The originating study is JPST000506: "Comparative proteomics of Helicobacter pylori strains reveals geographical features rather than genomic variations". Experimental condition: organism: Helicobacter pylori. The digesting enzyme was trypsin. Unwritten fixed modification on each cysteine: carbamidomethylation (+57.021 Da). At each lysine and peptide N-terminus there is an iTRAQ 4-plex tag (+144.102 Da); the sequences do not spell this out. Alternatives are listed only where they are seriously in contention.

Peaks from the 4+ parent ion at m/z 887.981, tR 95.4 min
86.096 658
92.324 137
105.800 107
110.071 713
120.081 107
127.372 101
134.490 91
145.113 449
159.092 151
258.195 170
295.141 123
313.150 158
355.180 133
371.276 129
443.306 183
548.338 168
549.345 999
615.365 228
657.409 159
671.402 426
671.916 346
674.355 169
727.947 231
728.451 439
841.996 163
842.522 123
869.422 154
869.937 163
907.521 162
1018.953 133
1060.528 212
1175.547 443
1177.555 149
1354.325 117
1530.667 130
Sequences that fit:
  LLLEKPDMLLLDEPTNHLDAESVAWLER (0.90)
Monoisotopic mass: 3547.8840 Da; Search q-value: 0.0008; Order taken from the database: L3-K5, P6-D7, M8-L9, L11-D12, P14-L18, A20-V23, A24-R28
Assignments:
  674.355 y5
  1060.528 y9
  1175.547 y10
  869.422 y15 2+
  258.195 b1
  371.276 b2
  443.306 b5 2+
  549.345 b7 2+
  671.402 b9 2+
  727.947 b10 2+
  841.996 b12 2+
  295.141 int. PTN-H2O
  313.150 int. PTN
  86.096 imm. L/I
  110.071 imm. H
  159.092 imm. W